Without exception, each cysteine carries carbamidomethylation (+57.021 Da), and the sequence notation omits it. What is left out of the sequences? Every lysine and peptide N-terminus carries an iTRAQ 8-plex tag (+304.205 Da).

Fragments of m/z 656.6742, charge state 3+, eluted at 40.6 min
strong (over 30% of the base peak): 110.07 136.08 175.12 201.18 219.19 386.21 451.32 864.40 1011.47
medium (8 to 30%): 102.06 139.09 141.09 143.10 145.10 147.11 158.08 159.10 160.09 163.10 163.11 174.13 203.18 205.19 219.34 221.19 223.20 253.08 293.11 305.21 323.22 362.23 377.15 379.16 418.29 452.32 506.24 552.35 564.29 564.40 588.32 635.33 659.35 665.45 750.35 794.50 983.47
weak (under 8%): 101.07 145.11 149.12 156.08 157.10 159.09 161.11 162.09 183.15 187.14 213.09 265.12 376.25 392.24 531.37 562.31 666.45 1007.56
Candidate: SGDADNFYETLK (0.99)
Mods: only the fixed ones
Formula: C73[13C]14H134N20[15N]2O29
Calculated monoisotopic mass: 1967.0097 Da
Cleavages seen: 10 of 11
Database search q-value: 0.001
From protein: Transgelin (C7M84_013682, A0A423U9T8)
Species: Penaeus vannamei
Order taken from the database: G2-D3
Ions assigned: 102.06 is E immonium | 136.08 is Y immonium | 377.15 is int DNF | 392.24 is b1 | 451.32 is y1 | 564.29 is b3 | 564.40 is y2 | 635.33 is b4 | 665.45 is y3 | 750.35 is b5 | 794.50 is y4 | 864.40 is b6 | 983.47 is a7 | 1011.47 is b7

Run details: The sample was taken from Penaeus vannamei. Experimental condition: material: hepatopancreas; treatment: white spot syndrome virus infection; time: 12 h post infection. The peptides come from proteins digested with trypsin. Instrument = Q Exactive HF.